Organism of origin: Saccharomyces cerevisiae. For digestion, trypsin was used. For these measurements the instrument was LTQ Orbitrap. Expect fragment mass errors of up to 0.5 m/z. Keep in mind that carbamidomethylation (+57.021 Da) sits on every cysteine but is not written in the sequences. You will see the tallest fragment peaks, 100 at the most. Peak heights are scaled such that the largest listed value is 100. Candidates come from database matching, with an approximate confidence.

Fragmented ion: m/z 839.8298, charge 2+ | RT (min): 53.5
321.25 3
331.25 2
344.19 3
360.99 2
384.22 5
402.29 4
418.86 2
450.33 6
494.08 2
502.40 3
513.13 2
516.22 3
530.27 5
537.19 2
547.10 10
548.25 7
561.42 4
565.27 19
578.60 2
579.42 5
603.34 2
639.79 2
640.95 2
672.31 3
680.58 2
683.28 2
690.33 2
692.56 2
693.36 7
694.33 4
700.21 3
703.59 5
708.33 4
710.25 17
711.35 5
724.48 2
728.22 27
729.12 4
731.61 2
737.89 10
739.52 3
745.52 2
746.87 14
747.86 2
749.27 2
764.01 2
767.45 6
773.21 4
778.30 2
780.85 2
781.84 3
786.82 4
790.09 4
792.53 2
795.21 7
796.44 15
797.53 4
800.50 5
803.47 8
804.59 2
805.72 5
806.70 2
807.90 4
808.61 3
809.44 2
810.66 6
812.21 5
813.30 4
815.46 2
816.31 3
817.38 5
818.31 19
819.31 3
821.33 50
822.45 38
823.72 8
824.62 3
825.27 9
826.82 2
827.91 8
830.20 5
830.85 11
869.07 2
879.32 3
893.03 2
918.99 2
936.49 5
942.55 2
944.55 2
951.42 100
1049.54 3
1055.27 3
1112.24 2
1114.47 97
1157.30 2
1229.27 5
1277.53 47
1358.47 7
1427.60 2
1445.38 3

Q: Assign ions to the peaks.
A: 321.25 (y3 +SSK), 450.33 (y4 +E), 579.42 (y5 +E), 951.42 (y8 +DPC), 1114.47 (y9 +Y), 1277.53 (y10 +Y), 746.87 (y12²⁺ +SQ), 402.29 (b4), 565.27 (b5 +Y), 728.22 (b6 +Y), 1358.47 (b11), 818.31 (y7-H2O), 737.89 (y12-H2O²⁺), 384.22 (b4-H2O), 547.10 (b5-H2O), 710.25 (b6-H2O), 825.27 (b7-H2O), 830.85 (parent-H2O²⁺), 729.12 (b6 M+1)

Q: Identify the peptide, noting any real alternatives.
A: ADSQYYDPCEESSK
Assignment confidence: 99%
Runners-up: none close

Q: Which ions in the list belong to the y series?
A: y3, y4, y5, y8, y9, y10 and y12.